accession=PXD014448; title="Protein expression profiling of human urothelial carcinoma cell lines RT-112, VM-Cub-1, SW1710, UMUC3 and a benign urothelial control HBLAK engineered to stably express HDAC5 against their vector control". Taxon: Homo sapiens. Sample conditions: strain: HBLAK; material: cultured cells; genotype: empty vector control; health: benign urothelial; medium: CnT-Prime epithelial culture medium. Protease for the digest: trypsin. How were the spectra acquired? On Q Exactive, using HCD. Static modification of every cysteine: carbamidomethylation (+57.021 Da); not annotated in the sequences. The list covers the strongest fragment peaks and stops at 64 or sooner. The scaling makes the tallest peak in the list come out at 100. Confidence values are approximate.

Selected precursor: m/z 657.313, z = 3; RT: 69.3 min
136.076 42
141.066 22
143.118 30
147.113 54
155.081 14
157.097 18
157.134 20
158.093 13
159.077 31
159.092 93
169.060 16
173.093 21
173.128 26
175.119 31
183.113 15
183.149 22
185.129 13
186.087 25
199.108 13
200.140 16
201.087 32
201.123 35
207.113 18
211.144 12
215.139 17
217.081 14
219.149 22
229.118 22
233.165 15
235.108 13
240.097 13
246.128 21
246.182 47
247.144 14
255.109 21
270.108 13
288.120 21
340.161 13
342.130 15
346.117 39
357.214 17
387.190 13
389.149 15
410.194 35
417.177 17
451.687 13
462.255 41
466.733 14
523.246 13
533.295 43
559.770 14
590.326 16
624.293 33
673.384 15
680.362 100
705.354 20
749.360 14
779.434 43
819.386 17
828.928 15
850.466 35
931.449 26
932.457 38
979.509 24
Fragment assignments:
147.113: y1 +K
246.182: y2 +V
462.255: y4 +SE
533.295: y5 +A
680.362: y6 +F
779.434: y7 +V
850.466: y8 +A
979.509: y9 +E
186.087: b2 +AN
346.117: b3 +C
357.214: y3-H2O
169.060: b2-NH3
158.093: a2
270.108: internal-SAE-H2O
288.120: internal-SAE
387.190: internal-ASEV
389.149: internal-CID
Peptide matches:
* ANCIDSTASAEAVFASEVK: 99%
Elemental formula: C82H132N22O32S
Intensity explained: 35%
Bonds covered: 10 of 18
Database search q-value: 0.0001
Source protein: rRNA 2'-O-methyltransferase fibrillarin (FBL, P22087)
Location: 266-284
Order not shown by the fragments: A1-N2, I4-A10, S16-E17